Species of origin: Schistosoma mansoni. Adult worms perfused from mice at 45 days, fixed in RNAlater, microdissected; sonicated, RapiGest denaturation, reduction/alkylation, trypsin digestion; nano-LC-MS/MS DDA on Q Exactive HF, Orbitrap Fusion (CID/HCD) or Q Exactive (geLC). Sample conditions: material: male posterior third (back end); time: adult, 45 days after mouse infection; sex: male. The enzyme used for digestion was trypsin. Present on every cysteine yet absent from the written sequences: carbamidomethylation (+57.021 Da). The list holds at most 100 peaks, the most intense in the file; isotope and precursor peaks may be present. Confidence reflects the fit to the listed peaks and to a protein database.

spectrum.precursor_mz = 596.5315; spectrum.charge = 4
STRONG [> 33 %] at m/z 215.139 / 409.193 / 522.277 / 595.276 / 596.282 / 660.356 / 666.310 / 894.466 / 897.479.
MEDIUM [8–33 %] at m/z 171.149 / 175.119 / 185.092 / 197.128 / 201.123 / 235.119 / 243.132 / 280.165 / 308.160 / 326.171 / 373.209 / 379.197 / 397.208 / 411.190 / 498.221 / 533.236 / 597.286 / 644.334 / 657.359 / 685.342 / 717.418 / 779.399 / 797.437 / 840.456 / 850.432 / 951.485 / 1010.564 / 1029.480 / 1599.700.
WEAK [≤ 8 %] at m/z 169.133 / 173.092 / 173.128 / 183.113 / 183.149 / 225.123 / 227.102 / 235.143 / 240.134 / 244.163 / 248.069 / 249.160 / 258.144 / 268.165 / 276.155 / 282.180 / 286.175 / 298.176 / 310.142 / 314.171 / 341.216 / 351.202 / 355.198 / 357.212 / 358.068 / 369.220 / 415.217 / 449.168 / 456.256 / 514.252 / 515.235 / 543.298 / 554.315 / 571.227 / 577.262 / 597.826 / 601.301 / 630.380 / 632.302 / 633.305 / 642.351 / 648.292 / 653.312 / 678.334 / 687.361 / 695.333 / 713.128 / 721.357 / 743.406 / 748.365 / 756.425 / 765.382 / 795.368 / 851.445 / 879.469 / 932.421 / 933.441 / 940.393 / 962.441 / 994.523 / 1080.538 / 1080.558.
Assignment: RHDIYVSCVSHPHYVCPEK
Est. probability: 99%
Alternative assignments: nothing close
Calculated monoisotopic mass: 2382.0998 Da
Mass error: -1.2 ppm
Bond coverage: 11 of 18
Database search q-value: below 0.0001
Organism: Schistosoma mansoni
Precursor neutral mass: 2382.097 Da
Residues the ladder does not order: R1-D3, S7-H11, E18-K19
Ion assignments: 258.14 = y2-H2O, 276.16 = y2, 355.20 = y3-H2O, 373.21 = y3, 409.19 = b3, 522.28 = b4, 533.24 = y4, 632.30 = y5, 633.31 = y5 iso1, 685.34 = b5, 795.37 = y6, 932.42 = y7, 1029.48 = y8, 1599.70 = y13